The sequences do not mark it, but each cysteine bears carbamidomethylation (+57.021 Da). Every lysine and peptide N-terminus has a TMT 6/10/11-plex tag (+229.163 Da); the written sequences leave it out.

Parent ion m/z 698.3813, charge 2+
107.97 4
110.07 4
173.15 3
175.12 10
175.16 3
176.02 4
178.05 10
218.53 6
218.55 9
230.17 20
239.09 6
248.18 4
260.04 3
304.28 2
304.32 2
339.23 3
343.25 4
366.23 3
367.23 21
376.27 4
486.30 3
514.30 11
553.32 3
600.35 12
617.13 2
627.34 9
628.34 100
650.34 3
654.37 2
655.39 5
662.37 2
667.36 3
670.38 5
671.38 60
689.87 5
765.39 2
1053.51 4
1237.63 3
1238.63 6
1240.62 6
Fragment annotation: 230.17 -> intact tag | 600.35 -> b3 | 175.12 -> y1 | 689.87 -> precursor-NH3++ | 343.25 -> b1 | 1053.51 -> y8 | 110.07 -> Imm-H | 667.36 -> y5 | 553.32 -> y4 | 650.34 -> y5-NH3
Likeliest peptide: LQEENHQLR (prob. 90%)
Modifications: only the fixed ones
Theoretical neutral mass: 1394.7469 Da
Share of listed intensity explained: 18%
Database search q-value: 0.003
Protein match: RUN and FYVE domain containing 2 (Rufy2, A0A0G2K4D6)
Position in protein: 382-390
Observed mass: 1394.748 Da
Order not shown by the fragments: Q2-E3, H6-L8

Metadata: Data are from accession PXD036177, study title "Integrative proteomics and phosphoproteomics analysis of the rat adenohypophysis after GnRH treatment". The sample comes from Rattus norvegicus. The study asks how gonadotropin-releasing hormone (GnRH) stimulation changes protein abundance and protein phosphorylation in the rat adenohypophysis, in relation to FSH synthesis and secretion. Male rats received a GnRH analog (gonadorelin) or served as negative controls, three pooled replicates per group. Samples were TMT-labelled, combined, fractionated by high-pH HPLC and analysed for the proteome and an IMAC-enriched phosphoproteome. Recorded for this sample: material: adenohypophysis; multiplexed conditions: negative control and GnRH (gonadorelin) treated. Enzymatic digestion was performed using trypsin. Fragmentation was carried out by HCD, with Q Exactive HF as the instrument.